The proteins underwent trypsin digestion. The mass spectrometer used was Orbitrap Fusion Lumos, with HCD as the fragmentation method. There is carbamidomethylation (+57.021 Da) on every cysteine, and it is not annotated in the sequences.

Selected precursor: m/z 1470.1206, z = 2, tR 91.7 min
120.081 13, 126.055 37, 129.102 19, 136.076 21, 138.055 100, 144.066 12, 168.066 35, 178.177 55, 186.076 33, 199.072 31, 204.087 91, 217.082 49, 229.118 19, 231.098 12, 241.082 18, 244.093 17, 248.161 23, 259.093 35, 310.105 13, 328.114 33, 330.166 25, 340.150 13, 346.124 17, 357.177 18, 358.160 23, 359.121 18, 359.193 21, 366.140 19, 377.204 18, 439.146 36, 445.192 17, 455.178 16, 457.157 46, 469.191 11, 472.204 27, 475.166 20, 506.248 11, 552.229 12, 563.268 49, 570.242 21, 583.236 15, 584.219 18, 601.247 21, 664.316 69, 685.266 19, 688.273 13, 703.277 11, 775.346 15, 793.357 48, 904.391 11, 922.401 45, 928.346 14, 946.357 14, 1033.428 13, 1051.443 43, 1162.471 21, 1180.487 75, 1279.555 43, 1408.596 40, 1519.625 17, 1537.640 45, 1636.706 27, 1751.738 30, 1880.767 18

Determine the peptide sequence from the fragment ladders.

Converting the precursor at m/z 1470.1206 (2+) to neutral mass gives 2938.227 Da.

y ladder as read from the C-terminus, with water plus a proton (19.018) as the base:
y2 248.161: +229.143 = a gap that may be K + T (this step gives no order)
y3 377.204: +129.043 = E
y4 506.248: +129.044 = E
y5 563.268: +57.020 = G
y6 664.316: +101.048 = T
y7 793.357: +129.041 = E
y8 922.401: +129.044 = E
y9 1051.443: +129.042 = E
y10 1180.487: +129.044 = E
y11 1279.555: +99.068 = V
y12 1408.596: +129.041 = E
y13 1537.640: +129.044 = E
y14 1636.706: +99.066 = V
y15 1751.738: +115.032 = D
y16 1880.767: +129.029 = E
What is left from the last y ion to MH+: 1058.47 = unidentified residues

b series read N-terminus first; origin at a proton (1.007):
b2 259.093: +258.086 = possibly E + E
b3 346.124: +87.031 = S
b4 475.166: +129.042 = E
b6 703.277: +228.111 = a gap that may be D + L/I, or E + V, or M + P (this step gives no order)
b8 946.357: +243.080 = a gap that may be D + Q, or E + N (this step gives no order)

b 946.357 plus y 1880.767 differs from the neutral mass plus two protons by 113.12 = L/I

Result: (258.086 Da)SE(228.111 Da)(243.080 Da)LEDVEEVEEEETGEE(229.143 Da), incomplete where a mass is shown. L = Leu or Ile.

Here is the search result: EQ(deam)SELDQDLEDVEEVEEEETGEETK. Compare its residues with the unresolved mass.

258.086 Da is EQ(deam), whose residues add up to 258.085.
228.111 Da is LD, whose residues add up to 228.111.
243.080 Da is QD, whose residues add up to 243.086.
229.143 Da is TK, whose residues add up to 229.143.
The whole peptide comes to 2938.210 Da, against 2938.227 measured.

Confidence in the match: 0.95
Ion assignments: y10 (1180.49), y6 (664.32), y5 (563.27), internal-Q(deam)S (217.08), y7 (793.36), b4-H2O (457.16), y13 (1537.64), y8 (922.40), y9 (1051.44), y11 (1279.56), y12 (1408.60), b2 (259.09), b3-H2O (328.11), internal-Q(deam)S-H2O (199.07), y15 (1751.74), y14 (1636.71), internal-LDQD (472.20), internal-SEL (330.17), y2 (248.16), internal-ELD (358.16), y3-H2O (359.19), b5-H2O (570.24), y10-H2O (1162.47), b4 (475.17), internal-LD (229.12), y1-H2O (129.10), b6-H2O (685.27), b2-H2O (241.08), y16 (1880.77), internal-DQD (359.12), internal-LDQ (357.18), y3 (377.20), y13-H2O (1519.63), internal-DQ (244.09), internal-SELD (445.19), b3 (346.12), y7-H2O (775.35), b8-H2O (928.35), b8 (946.36), internal-ELD-H2O (340.15), y9-H2O (1033.43), a2 (231.10), y8-H2O (904.39), y4 (506.25), b6 (703.28)